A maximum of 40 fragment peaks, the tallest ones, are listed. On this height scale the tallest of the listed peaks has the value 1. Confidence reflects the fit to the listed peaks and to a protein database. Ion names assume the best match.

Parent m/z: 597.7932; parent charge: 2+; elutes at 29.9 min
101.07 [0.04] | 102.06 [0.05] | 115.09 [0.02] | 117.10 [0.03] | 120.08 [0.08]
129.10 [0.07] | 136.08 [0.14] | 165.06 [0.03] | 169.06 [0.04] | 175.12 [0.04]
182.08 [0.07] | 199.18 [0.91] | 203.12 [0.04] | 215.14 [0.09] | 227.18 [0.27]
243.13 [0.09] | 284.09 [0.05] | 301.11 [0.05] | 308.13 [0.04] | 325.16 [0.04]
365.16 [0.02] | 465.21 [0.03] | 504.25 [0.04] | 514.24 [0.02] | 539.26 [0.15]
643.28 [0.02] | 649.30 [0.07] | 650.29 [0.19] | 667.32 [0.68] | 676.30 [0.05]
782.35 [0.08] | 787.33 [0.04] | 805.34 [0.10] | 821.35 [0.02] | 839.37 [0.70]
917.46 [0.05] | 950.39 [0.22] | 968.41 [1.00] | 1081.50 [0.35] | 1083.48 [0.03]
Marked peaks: y9 968.41; a2 199.18; y8 839.37; y6 667.32; y10 1081.50; b2 227.18; y9-H2O 950.39; y6-NH3 650.29; y5 539.26; imm. Y 136.08; LE-CO internal 215.14; LE internal 243.13; y7 782.35; y6-H2O 649.30; y1 182.08; GDQ internal 301.11; imm. E 102.06; imm. Q 101.07; y6-H2O++ 325.16; y4-NH3 465.21
Top hit: ILEGDQGRGSY (confidence 99%)
Mods: none
Monoisotopic mass: 1193.5677 Da
Backbone bonds with an ion: 7 of 10
Source protein: Deoxyribose-phosphate aldolase (deoC, A0AAE6IUU8)
Residues: 212-222
Precursor neutral mass: 1193.572 Da

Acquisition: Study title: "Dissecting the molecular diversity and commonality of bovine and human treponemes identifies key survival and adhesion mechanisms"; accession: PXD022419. Recorded for this sample: material: cell pellet. Proteins were cut into peptides with trypsin. Measurements were performed with Q Exactive as the instrument.